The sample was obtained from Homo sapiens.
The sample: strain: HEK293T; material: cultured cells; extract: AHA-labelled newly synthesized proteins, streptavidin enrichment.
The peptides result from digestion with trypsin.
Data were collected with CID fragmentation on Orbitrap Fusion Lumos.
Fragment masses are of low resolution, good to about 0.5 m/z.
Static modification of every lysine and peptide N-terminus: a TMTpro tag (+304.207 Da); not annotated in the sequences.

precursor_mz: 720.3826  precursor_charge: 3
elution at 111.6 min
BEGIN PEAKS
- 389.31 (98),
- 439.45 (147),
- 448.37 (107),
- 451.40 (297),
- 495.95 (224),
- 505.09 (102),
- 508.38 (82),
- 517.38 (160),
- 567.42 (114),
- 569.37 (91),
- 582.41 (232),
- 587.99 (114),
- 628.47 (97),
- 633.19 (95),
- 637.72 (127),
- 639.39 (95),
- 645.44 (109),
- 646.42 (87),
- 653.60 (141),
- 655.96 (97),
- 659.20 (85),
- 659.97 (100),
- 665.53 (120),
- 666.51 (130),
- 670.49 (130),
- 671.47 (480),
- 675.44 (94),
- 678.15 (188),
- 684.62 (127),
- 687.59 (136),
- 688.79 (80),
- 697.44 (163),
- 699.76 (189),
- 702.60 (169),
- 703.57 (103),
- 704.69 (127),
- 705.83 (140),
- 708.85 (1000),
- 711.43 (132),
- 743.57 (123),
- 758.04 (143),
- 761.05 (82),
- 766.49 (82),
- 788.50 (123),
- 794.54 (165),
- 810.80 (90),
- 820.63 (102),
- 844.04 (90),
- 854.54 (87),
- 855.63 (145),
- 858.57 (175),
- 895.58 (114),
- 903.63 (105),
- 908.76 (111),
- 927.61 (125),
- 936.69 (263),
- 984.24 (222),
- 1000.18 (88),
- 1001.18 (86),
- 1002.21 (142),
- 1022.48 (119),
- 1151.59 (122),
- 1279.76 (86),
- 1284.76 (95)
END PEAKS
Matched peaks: 389.31 y3 +TLR; 517.38 y4 +Q; 645.44 y5 +Q; 1022.48 y8 +DDF; 1151.59 y9 +E; 633.19 y10(2+) +L; 567.42 b2 +YV; 666.51 b3 +V; 794.54 b4 +Q; 895.58 b5 +T; 569.37 b7(2+) +LE; 684.62 b9(2+) +DD; 758.04 b10(2+) +F; 936.69 b13(2+) +QQT
Proposed sequence: YVVQTLEDDFQQTLR (prob. 90%)
Modifications: only the fixed ones; Formula: C90[13C]7H152N22[15N]2O31; Error: +1.3 ppm; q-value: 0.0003; Source protein: SUMO-interacting motif-containing protein 1 (SIMC1, Q8NDZ2); Protein's organism: Homo sapiens; Neutral mass: 2158.126 Da; Order taken from the database: Y1-V2, L14-R15